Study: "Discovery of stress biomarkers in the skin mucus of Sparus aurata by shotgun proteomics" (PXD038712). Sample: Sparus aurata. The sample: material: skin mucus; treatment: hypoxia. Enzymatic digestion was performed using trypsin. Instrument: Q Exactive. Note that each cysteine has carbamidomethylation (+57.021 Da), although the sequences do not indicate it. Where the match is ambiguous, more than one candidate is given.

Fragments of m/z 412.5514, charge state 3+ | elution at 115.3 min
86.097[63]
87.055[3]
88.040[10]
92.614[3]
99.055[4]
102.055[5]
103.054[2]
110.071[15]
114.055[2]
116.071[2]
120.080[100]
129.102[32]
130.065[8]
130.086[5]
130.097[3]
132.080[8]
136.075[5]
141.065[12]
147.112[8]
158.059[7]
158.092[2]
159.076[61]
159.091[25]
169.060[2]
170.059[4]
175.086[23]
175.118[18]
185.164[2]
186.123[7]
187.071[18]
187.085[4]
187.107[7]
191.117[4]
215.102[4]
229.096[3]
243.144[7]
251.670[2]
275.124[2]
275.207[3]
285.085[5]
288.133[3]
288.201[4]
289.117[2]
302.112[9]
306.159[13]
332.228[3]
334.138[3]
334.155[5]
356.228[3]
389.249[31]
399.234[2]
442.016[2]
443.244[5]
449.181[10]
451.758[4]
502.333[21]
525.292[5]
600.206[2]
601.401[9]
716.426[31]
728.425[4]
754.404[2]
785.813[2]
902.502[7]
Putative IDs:
  DAFWDVLGGKK, confident
Chemical formula: C58H86N14O16
Share of listed intensity explained: 75%
Backbone bonds with an ion: 9 of 10
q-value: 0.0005
From protein: Gelsolin (GSN, A0A671U3D8)
Position in protein: 644-654
Protein's organism: Sparus aurata
Observed mass: 1234.632 Da
Specificity: one end was not made by the enzyme
Peak identities: y1 147.112 | y2 275.207 | y3 332.228 | y4 389.249 | y5 502.333 | y5²⁺ 251.670 | y6 601.401 | y7 716.426 | y8 902.502 | y8²⁺ 451.758 | y9²⁺ 525.292 | b2 187.071 | b3 334.138 | y1-H2O 129.102 | y1-NH3 130.086 | y8-NH3²⁺ 443.244 | b2-H2O 169.060 | a1 88.040 | a2 159.076 | int. GK 186.123 | int. DV-CO 187.107 | int. DV 215.102 | int. GGK 243.144 | int. WD 302.112 | int. FW-CO 306.159 | int. FW 334.155 | int. LGGK 356.228 | int. FWD 449.181 | L/I immonium 86.097 | F immonium 120.080 | W immonium 159.091